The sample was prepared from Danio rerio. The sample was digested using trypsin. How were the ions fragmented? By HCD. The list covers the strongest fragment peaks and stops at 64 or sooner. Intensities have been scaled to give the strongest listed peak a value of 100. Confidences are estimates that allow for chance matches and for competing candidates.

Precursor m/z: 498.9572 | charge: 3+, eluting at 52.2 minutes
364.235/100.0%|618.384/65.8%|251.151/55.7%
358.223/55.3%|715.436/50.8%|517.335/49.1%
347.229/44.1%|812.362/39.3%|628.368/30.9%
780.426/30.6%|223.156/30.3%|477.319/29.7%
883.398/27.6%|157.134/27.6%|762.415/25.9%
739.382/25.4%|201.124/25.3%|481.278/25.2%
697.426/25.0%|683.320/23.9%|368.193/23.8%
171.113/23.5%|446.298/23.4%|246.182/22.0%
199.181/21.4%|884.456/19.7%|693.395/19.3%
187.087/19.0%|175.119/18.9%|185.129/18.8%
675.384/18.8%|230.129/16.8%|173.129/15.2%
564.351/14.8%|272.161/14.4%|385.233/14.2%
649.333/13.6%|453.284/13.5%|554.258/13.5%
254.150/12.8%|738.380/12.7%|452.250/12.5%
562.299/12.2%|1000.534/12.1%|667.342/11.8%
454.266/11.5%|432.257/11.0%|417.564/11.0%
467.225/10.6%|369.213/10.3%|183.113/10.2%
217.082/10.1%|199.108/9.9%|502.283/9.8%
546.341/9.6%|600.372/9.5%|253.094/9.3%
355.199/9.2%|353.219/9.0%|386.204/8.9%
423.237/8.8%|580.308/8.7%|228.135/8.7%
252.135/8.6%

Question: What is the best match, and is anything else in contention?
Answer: ILHISESPTAVTVK
Conf.: 0.98

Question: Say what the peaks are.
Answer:
171.113	internal AV
173.129	internal IS-CO
183.113	internal IS-H2O
199.108	internal PT
199.181	a2
201.124	internal IS
217.082	internal SE
223.156	internal LH-CO
246.182	y2
251.151	internal LH
254.150	internal TAV-H2O
272.161	internal TAV
347.229	y3
358.223	y7 2+
364.235	b3
369.213	internal PTAV
446.298	y4
467.225	internal HISE
477.319	b4
517.335	y5
546.341	b5-H2O
564.351	b5
600.372	y6-H2O
618.384	y6
675.384	b6-H2O
693.395	b6
697.426	y7-H2O
715.436	y7
762.415	b7-H2O
780.426	b7
1000.534	y10-H2O

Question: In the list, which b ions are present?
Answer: b3, b4, b5, b6 and b7.